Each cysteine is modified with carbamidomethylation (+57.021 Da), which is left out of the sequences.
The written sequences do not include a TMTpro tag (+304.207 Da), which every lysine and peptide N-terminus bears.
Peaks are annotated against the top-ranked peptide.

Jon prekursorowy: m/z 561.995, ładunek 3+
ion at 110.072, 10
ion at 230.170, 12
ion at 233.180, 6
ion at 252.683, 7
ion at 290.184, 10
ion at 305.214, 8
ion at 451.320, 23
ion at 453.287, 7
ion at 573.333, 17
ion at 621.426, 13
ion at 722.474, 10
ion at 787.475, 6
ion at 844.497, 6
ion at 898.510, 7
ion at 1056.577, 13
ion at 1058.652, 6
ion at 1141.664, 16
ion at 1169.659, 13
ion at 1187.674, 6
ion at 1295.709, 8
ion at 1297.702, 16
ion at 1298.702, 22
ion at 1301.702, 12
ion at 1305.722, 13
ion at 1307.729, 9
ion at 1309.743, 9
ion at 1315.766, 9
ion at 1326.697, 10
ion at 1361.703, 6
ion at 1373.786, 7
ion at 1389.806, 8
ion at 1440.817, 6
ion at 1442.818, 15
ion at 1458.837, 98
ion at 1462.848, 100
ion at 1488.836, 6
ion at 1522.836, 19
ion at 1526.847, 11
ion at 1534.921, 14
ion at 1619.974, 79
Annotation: y1 451.320 | y3 621.426 | y4 722.474 | b2-NH3 573.333 | b5-CH4SO 898.510 | b7-CH4SO 1056.577 | b8-CH4SO 1169.659 | cleaved tag 305.214
Ranking: {"REPM(+15.99)QTGIK": "60%", "REP(+15.99)MQTGIK": "10%"}
The site of the modification is ambiguous.
Observed mass: 1682.963 Da

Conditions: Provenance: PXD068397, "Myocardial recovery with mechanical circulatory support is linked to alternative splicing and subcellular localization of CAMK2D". Material from Homo sapiens was analysed. Proteins were proteolysed with trypsin. Instrument: Q Exactive HF-X. Fragment m/z values are singly charged equivalents where a charge could be assigned, and as recorded otherwise.